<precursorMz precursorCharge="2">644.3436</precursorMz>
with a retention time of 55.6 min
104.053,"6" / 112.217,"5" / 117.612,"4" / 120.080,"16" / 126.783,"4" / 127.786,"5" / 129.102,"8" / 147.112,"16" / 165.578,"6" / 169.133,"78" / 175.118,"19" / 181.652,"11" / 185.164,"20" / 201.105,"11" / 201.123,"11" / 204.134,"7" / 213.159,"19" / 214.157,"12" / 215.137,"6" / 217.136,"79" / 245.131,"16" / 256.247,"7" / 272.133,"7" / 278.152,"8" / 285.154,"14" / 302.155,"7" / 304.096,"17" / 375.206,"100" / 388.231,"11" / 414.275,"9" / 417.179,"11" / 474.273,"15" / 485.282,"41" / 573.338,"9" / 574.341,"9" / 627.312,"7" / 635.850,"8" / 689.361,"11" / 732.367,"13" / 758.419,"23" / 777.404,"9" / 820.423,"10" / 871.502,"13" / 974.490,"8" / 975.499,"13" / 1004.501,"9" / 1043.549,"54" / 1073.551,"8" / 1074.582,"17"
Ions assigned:
ion	m/z
imm(M)	104.053
y1-H2O	129.102
y1	147.112
a2	217.136
b2	245.131
y2	278.152
internal GQV	285.154
b3	302.155
internal MGD	304.096
y3	375.206
b4	417.179
y4	474.273
y5	573.338
y7	758.419
y8	871.502
y10	1043.549
Best hit: LMGDLGQVVPMK, very strong
Explained intensity: 48%; Bond coverage: 9 of 11; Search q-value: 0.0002; Source protein: NADH dehydrogenase [ubiquinone] 1 alpha subcomplex subunit 9, mitochondrial (At2g20360, Q9SK66); Protein positions: 111-122; Species: Arabidopsis thaliana

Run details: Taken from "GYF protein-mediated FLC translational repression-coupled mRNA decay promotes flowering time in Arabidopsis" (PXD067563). Sample source (organism): Arabidopsis thaliana. Conditions of this sample: material: seedlings; time: 1 week old; genotype: wild type; treatment: GFP-Trap pull-down; extract: GFP-Trap immunoprecipitate, on-bead digest. The enzyme used for digestion was trypsin. Instrument: Orbitrap Eclipse, HCD.